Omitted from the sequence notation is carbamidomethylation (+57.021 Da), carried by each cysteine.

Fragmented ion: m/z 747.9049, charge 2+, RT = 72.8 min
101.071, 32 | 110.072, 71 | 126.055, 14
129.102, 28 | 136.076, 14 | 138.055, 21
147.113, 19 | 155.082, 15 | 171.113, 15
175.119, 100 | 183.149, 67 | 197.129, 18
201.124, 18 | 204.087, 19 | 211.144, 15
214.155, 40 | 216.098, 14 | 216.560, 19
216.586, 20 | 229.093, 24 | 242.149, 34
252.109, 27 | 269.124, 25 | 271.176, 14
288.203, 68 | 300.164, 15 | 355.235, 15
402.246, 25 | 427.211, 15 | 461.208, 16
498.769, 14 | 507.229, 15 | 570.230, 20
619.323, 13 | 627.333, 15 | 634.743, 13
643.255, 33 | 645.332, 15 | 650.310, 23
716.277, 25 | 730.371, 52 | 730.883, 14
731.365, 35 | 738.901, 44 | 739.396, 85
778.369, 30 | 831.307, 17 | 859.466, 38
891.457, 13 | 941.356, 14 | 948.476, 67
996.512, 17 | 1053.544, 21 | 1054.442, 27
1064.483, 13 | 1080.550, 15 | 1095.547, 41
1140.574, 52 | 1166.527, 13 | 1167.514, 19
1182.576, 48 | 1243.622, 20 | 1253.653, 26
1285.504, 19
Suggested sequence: QLLSGHLTQDQVR - very high
PTMs: none; Molecular formula: C63H107N21O21; Explained intensity: 37%; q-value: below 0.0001; Neutral mass: 1493.795 Da
Assigned peaks: 175.119 y1, 402.246 y3, 645.332 y5, 859.466 y7, 996.512 y8, 498.769 y8++, 1053.544 y9, 1140.574 y10, 1253.653 y11, 627.333 y11++, 242.149 b2, 355.235 b3, 619.323 b6-NH3, 101.071 a1, 214.155 a2, 738.901 p-H2O++, 739.396 p-NH3++, 110.072 immonium H

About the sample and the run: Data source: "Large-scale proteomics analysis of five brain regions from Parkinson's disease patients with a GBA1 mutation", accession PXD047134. Sample from Homo sapiens. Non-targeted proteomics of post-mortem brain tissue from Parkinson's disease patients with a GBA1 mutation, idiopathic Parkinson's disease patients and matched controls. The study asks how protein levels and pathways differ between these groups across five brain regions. Recorded for this sample: material: brain tissue; clinical group: idiopathic Parkinson's disease. Digestion protease: trypsin. The measurements used Q Exactive HF as the mass spectrometer and HCD for fragmentation.